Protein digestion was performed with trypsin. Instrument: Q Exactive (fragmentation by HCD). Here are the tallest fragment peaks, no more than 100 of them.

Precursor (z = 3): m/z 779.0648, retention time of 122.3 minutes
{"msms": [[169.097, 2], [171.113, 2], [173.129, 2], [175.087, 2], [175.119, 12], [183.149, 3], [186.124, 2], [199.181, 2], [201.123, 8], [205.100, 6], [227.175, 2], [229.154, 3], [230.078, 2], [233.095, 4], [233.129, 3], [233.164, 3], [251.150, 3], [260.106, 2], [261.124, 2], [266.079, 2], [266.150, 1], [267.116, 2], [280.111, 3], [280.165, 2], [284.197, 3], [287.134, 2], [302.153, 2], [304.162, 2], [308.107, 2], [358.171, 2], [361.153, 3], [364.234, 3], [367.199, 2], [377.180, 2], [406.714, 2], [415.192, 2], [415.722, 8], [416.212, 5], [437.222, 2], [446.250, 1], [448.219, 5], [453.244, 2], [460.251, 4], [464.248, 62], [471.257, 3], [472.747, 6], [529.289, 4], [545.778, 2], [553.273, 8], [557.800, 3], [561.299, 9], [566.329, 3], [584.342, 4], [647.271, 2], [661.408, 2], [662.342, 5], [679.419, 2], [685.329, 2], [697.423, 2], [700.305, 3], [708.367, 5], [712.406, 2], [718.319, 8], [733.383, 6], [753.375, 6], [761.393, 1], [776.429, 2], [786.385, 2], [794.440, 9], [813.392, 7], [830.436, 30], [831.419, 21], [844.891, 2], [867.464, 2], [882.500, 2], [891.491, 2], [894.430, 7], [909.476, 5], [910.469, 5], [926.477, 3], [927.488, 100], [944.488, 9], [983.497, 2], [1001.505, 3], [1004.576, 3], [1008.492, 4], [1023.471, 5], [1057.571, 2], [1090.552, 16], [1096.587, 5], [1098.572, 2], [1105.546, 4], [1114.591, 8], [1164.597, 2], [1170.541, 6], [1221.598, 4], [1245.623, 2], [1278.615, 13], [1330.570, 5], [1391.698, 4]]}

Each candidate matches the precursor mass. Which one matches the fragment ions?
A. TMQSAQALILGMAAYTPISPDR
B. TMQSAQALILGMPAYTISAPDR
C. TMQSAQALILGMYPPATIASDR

Option C.

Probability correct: 99%
Annotated peaks: 175.119: y1; 377.180: y3; 448.219: y4; 561.299: y5; 662.342: y6; 733.383: y7; 367.199: y7 2+; 830.436: y8; 415.722: y8 2+; 927.488: y9; 464.248: y9 2+; 1090.552: y10; 545.778: y10 2+; 1221.598: y11; 1278.615: y12; 1391.698: y13; 233.095: b2; 361.153: b3; 718.319: b7; 944.488: b9; 1057.571: b10; 1114.591: b11; 1245.623: b12; 406.714: y8-H2O 2+; 909.476: y9-H2O; 910.469: y9-NH3; 700.305: b7-H2O; 813.392: b8-H2O; 926.477: b9-H2O; 1096.587: b11-H2O; 205.100: a2; 169.097: int. PA; 171.113: int. LG; 199.181: int. LI-CO; 227.175: int. LI; 233.129: int. YP-CO; 260.106: int. MQ; 261.124: int. YP; 266.150: int. PPA; 284.197: int. ILG; 287.134: int. QSA; 302.153: int. LGM; 358.171: int. SAQA; 415.192: int. QSAQ